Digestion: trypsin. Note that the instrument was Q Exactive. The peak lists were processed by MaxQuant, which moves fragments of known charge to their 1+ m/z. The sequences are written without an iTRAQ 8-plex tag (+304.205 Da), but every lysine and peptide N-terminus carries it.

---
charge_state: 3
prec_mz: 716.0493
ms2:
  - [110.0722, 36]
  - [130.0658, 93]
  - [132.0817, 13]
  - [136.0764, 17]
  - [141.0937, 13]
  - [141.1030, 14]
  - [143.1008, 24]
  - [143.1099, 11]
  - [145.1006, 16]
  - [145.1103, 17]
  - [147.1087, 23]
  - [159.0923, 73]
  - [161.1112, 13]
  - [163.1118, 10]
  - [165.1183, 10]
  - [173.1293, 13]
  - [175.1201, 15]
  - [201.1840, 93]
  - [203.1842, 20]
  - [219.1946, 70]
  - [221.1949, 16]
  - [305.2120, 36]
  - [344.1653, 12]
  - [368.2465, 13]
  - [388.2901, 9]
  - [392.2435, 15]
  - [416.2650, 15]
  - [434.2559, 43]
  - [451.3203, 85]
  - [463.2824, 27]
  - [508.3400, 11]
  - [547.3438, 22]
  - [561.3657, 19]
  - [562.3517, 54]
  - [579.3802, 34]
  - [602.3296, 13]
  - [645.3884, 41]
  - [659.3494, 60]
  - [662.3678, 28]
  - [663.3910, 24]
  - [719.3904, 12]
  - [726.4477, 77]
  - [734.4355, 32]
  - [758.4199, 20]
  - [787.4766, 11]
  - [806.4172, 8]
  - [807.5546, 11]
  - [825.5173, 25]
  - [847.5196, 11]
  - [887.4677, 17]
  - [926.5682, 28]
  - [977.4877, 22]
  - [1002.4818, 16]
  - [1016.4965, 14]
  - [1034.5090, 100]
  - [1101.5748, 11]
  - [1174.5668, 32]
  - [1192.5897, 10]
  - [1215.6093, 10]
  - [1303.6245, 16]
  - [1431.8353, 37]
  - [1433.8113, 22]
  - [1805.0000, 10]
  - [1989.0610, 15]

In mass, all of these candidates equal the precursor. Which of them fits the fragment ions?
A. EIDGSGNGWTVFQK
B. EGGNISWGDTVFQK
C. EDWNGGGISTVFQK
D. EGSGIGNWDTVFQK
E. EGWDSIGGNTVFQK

Answer: A

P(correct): 99%
Labelled peaks:
| m/z | ion |
|---|---|
| 1034.5090 | b8 |
| 451.3203 | y1 |
| 726.4477 | y3 |
| 159.0923 | imm. W |
| 562.3517 | y2-NH3 |
| 434.2559 | b1 |
| 305.2120 | whole tag |
| 579.3802 | y2 |
| 662.3678 | b3 |
| 926.5682 | y5 |
| 825.5173 | y4 |
| 977.4877 | b7 |
| 547.3438 | b2 |
| 561.3657 | y2-H2O |
| 1303.6245 | b10-H2O |
| 1016.4965 | b8-H2O |
| 719.3904 | b4 |
| 806.4172 | b5 |